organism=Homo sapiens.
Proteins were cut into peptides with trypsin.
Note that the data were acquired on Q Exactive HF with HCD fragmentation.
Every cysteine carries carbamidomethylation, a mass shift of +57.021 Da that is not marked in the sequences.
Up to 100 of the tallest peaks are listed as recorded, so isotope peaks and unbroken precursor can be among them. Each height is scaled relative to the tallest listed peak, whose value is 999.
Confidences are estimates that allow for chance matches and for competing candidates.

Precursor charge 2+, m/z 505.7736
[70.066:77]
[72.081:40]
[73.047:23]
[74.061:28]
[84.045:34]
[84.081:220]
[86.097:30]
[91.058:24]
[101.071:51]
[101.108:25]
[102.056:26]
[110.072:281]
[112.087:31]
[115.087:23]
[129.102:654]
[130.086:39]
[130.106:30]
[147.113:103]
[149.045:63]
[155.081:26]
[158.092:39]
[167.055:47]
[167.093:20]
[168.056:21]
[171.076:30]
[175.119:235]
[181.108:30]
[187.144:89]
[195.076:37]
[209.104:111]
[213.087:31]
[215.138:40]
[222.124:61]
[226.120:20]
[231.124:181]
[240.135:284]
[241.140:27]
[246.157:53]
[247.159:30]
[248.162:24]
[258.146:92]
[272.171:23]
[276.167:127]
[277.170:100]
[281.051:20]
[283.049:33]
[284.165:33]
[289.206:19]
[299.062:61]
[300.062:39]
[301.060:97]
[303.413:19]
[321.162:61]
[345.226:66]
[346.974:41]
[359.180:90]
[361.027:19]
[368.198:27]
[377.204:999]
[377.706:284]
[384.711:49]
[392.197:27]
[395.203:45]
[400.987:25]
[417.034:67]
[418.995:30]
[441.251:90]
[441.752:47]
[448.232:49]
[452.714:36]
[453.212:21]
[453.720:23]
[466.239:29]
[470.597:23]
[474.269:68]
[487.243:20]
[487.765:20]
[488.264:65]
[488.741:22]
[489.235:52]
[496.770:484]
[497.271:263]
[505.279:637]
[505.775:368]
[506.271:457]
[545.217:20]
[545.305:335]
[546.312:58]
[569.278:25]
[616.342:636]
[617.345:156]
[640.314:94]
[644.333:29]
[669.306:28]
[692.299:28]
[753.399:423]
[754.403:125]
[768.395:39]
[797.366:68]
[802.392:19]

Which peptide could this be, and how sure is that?
  EKHAAEVAR | 0.99

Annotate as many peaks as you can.
72.081 -> V immonium, 84.045 -> E-H2O immonium, 84.081 -> K-NH3 immonium, 101.108 -> K immonium, 102.056 -> a1, 110.072 -> H immonium, 112.087 -> R-NH3 immonium, 158.092 -> y1-NH3, 175.119 -> y1, 181.108 -> int. HA-CO, 209.104 -> int. HA, 240.135 -> b2-H2O, 241.140 -> b2-H2O M+1, 246.157 -> y2, 258.146 -> b2, 345.226 -> y3, 368.198 -> y7-H2O++, 377.204 -> y7++, 377.706 -> y7++ M+1, 395.203 -> b3, 441.251 -> y8++, 441.752 -> y8++ M+1, 448.232 -> b4-H2O, 466.239 -> b4, 474.269 -> y4, 496.770 -> parent-H2O++, 497.271 -> parent-H2O++ M+1, 505.775 -> parent++, 545.305 -> y5, 546.312 -> y5 M+1, 616.342 -> y6, 617.345 -> y6 M+1, 753.399 -> y7, 754.403 -> y7 M+1